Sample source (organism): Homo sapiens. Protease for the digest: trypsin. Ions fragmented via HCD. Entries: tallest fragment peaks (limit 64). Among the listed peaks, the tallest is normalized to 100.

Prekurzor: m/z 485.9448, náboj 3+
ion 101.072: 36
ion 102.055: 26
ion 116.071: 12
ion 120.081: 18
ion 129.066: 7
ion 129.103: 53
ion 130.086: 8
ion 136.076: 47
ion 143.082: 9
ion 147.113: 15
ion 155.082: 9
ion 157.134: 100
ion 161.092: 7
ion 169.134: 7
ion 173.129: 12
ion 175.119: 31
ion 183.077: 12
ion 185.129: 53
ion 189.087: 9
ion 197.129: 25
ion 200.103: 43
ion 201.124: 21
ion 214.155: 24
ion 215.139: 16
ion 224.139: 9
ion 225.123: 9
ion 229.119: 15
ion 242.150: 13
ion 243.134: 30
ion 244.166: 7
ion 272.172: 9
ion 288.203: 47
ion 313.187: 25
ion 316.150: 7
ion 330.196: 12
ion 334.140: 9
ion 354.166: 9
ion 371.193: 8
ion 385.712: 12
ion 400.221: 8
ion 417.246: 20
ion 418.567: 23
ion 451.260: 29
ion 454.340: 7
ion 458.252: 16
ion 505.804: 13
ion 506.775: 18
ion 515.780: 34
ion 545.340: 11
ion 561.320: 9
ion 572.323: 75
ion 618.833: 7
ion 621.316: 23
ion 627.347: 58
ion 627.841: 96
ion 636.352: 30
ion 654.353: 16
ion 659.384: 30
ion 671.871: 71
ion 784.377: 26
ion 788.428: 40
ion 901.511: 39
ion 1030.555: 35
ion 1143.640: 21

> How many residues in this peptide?
It contains 12 residues.

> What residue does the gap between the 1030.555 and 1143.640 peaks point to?
The gap is 113.085, which matches leucine or isoleucine (L/I), residue mass 113.084.

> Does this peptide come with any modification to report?
Negative.

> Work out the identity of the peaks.
101.072 = imm. Q, 102.055 = imm. E, 157.134 = a(2), 175.119 = y(1), 185.129 = b(2), 200.103 = int(AQ), 214.155 = int(QL-28), 215.139 = int(LE-28), 225.123 = int(LE-18), 242.150 = int(QL), 243.134 = int(LE), 288.203 = y(2), 313.187 = b(3), 330.196 = y(5)^2, 371.193 = int(QLE), 385.712 = y(6)-18^2, 400.221 = y(3)-17, 417.246 = y(3), 451.260 = y(7)^2, 506.775 = y(8)-18^2, 515.780 = y(8)^2, 545.340 = y(4), 572.323 = y(9)^2, 627.347 = y(10)-18^2, 627.841 = y(10)-17^2, 636.352 = y(10)^2, 659.384 = y(5), 671.871 = y(11)^2, 788.428 = y(6), 901.511 = y(7), 1030.555 = y(8), 1143.640 = y(9)

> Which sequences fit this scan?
{"LAQLELENKELR": 0.99}

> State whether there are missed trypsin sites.
1, on the C-terminal side of K9.

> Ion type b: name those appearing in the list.
b2 and b3.

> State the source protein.
Suppressor of IKBKE 1 (SIKE1, Q9BRV8), residues 170 to 181.